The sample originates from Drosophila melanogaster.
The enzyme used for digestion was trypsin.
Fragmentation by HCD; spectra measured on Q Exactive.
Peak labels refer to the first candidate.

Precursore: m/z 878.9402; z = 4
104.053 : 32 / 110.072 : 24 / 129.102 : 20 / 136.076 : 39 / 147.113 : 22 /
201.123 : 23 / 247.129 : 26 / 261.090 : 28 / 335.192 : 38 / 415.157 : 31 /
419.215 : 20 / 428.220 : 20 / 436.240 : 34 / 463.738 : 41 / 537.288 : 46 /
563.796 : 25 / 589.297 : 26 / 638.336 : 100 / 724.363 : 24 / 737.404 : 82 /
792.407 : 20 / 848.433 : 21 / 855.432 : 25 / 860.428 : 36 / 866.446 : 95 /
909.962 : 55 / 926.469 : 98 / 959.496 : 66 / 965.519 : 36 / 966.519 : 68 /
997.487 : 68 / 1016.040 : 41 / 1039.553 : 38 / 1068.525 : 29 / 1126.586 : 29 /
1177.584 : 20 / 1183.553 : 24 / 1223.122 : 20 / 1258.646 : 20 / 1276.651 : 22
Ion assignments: 638.34 = y(6), 926.47 = b(9), 866.45 = y(8), 737.40 = y(7), 997.49 = y(9), 959.50 = b(18) 2+, 909.96 = b(17) 2+, 537.29 = y(5), 463.74 = b(9) 2+, 1016.04 = b(19) 2+, 1039.55 = b(10), 335.19 = y(3), 860.43 = b(16) 2+, 436.24 = y(4), 104.05 = imm. M, 1126.59 = b(11), 1068.53 = y(10), 261.09 = internal-ME, 855.43 = b(8), 563.80 = b(11) 2+, 110.07 = imm. H, 1183.55 = y(11), 201.12 = internal-IS, 147.11 = y(1), 848.43 = y(8)-H2O, 428.22 = b(8) 2+, 419.22 = y(4)-NH3, 1223.12 = b(24) 2+, 129.10 = y(1)-H2O
Plausible peptides: {"TERPVNSAAISPIMDHVVLGGGQDAMEVTTTSTK": "99%"}
Modified residues: none
Formula: C147H246N42O53S2
Monoisotopic mass: 3511.7287 Da
Mass error: +0.9 ppm
Matched intensity: 78%
Bonds covered: 18 of 33
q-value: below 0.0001
Protein match: Eukaryotic translation initiation factor 3 subunit I (eIF3i, O02195)
Residues: 230-263
Precursor neutral mass: 3511.732 Da
Order not fixed by the main ion series: T1-A8, P12-H16, G20-Q23, S32-T33